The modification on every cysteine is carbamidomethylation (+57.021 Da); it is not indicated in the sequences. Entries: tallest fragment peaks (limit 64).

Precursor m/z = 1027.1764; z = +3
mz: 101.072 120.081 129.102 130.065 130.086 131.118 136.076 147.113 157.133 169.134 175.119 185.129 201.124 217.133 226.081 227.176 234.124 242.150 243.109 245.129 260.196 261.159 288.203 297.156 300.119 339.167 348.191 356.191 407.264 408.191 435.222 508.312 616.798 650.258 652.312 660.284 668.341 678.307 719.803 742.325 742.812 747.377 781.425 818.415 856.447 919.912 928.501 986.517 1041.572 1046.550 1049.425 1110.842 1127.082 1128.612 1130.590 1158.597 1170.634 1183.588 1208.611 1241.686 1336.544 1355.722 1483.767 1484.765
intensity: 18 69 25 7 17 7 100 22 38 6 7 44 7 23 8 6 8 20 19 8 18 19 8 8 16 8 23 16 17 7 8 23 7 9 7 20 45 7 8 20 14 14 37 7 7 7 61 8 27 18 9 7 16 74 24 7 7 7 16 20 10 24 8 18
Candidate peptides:
#1 LAYSN[Deamidated]GKDDEQNFIQNLSLFLCTFLK (60%)
#2 LAYSNGKDDEQN[Deamidated]FIQNLSLFLCTFLK (20%)
#3 LAYSNGKDDEQ[Deamidated]NFIQNLSLFLCTFLK (15%)
Protein match: Exportin-1 (XPO1, O14980) | Observed mass: 3078.507 Da
Peak annotations, taking the likeliest candidate: immonium Q = 101.072, immonium F = 120.081, y1-18 = 129.102, y1-17 = 130.086, immonium Y = 136.076, y1 = 147.113, a2 = 157.133, b2 = 185.129, internal LS = 201.124, internal IQ = 242.150, internal QN = 243.109, y2 = 260.196, internal FI = 261.159, b3 = 348.191, internal IQN = 356.191, y3 = 407.264, b4 = 435.222, y4 = 508.312, y5 = 668.341, b13^2 = 742.325, y6 = 781.425, b16^2 = 919.912, y7 = 928.501, y8 = 1041.572, y9 = 1128.612, y10 = 1241.686, y11 = 1355.722

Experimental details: Sampled organism(s): Homo sapiens. Sample details: material: ejaculated spermatozoa. For digestion, trypsin was used. Note that fragmentation was by HCD.